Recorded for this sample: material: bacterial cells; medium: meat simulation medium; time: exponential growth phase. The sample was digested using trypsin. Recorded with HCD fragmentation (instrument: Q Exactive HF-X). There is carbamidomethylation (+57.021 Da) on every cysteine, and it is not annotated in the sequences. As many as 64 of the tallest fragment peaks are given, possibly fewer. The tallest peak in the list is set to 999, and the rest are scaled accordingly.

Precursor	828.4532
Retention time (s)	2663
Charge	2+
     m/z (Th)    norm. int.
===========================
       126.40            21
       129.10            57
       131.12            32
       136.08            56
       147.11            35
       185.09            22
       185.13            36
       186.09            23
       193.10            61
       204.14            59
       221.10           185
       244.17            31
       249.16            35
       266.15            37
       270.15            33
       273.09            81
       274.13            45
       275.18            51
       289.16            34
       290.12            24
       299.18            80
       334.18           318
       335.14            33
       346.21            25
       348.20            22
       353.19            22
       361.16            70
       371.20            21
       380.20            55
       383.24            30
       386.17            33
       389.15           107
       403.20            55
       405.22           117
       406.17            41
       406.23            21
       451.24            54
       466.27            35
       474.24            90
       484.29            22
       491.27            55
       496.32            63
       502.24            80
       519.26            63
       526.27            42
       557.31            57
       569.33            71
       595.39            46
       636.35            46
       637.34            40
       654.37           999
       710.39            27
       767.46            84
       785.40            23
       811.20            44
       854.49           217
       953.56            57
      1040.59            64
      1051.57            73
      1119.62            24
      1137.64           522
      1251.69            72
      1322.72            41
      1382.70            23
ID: GYIANPSVSLPPNAAGK
Estimated probability: 99%
Other contenders: none in contention
Calculated monoisotopic mass: 1654.8679 Da | Precursor error: +14.5 ppm | Matched intensity: 73% | Source protein: 33 kDa chaperonin (hslO, A0A5F0MN35) | Residues: 88-104
Interpreted peaks: 129.10 y(1)-H2O; 136.08 imm(Y); 147.11 y(1); 185.09 int. PS; 185.13 int. IA; 186.09 int. AN; 193.10 a(2); 204.14 y(2); 221.10 b(2); 275.18 y(3); 299.18 int. IAN; 334.18 b(3); 346.21 y(4); 348.20 int. YIA; 371.20 int. PSVS; 380.20 int. PPNA; 405.22 b(4); 451.24 int. PPNAA; 484.29 int. PSVSL; 491.27 a(5); 502.24 b(5)-NH3; 519.26 b(5); 557.31 y(6); 569.33 y(12)++; 637.34 y(7)-NH3; 654.37 y(7); 785.40 b(8)-NH3; 854.49 y(9); 953.56 y(10); 1040.59 y(11); 1119.62 y(12)-H2O; 1137.64 y(12); 1251.69 y(13); 1322.72 y(14)